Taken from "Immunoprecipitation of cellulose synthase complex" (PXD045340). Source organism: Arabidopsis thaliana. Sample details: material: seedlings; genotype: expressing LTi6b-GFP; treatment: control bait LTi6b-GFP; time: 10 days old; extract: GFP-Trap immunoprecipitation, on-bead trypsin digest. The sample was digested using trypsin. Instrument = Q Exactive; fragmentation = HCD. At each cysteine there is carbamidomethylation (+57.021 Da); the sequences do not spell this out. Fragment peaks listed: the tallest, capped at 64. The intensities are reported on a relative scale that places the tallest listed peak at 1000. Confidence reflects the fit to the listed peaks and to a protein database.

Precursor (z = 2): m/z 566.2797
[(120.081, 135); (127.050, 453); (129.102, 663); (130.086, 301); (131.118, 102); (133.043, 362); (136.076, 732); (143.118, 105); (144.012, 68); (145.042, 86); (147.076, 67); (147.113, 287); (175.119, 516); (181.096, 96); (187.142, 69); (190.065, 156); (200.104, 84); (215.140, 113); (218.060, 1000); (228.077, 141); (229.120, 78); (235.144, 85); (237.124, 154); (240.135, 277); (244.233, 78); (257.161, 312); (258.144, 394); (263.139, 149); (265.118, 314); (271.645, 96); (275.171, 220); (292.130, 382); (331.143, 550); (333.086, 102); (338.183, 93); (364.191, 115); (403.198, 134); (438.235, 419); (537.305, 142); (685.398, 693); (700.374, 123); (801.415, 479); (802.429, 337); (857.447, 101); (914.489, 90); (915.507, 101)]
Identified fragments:
147.113  y1
275.171  y2
438.235  y3
537.305  y4
700.374  y5
801.415  y6
914.489  y7
218.060  b2
331.143  b3
129.102  y1-H2O
130.086  y1-NH3
257.161  y2-H2O
258.144  y2-NH3
133.043  a1
190.065  a2
187.142  int(LT-CO)
215.140  int(LT)
235.144  int(YV-CO)
237.124  int(TY-CO)
263.139  int(YV)
265.118  int(TY)
292.130  int(YQ)
136.076  imm(Y)
Ranked matches:
  CGLTYVYQK [0.99]
Calculated monoisotopic mass: 1130.5430 Da | Share of listed intensity explained: 65% | Bonds covered: 7 of 8 | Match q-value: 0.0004 | Neutral mass: 1130.545 Da | Stretches of unproven order: C1-G2